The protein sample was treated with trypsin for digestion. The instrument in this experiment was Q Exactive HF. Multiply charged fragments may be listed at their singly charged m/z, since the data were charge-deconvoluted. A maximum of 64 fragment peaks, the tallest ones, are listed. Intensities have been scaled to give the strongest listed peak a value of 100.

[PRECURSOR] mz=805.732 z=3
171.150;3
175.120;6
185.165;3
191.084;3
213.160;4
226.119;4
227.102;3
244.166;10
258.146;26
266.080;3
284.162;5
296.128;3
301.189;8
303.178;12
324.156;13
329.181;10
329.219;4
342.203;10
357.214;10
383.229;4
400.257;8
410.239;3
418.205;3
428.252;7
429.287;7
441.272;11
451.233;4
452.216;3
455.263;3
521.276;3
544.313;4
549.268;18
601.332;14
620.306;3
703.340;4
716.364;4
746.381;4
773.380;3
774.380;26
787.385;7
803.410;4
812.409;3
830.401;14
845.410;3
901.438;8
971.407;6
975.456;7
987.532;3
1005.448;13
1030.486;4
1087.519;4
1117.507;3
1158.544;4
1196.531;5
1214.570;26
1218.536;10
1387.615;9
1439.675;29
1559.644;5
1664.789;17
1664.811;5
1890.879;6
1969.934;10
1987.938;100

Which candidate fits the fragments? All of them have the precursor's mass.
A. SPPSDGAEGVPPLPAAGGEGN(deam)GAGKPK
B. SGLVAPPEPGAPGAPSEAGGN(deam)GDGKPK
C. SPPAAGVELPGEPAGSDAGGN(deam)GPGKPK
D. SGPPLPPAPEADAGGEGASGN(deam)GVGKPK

B, namely SGLVAPPEPGAPGAPSEAGGN(deam)GDGKPK. Matched b and y ions per candidate: 2 for A, 18 for B, 3 for C and 3 for D.

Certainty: 0.98
Fragment matches: [(244.17, "y2"), (429.29, "y4"), (544.31, "y5"), (601.33, "y6"), (716.36, "y7"), (773.38, "y8"), (830.40, "y9"), (901.44, "y10"), (1030.49, "y11"), (1117.51, "y12"), (1214.57, "y13"), (1439.68, "y16"), (1664.79, "y19"), (1890.88, "y21"), (1987.94, "y22"), (258.15, "b3"), (357.21, "b4"), (428.25, "b5"), (1969.93, "y22-H2O"), (410.24, "b5-H2O"), (329.22, "a4"), (400.26, "a5"), (185.17, "LV-CO internal"), (213.16, "LV internal"), (226.12, "PGA internal"), (227.10, "PE internal"), (324.16, "PPE internal"), (451.23, "PGAPGA internal"), (452.22, "PEPGA internal"), (549.27, "PPEPGA internal")]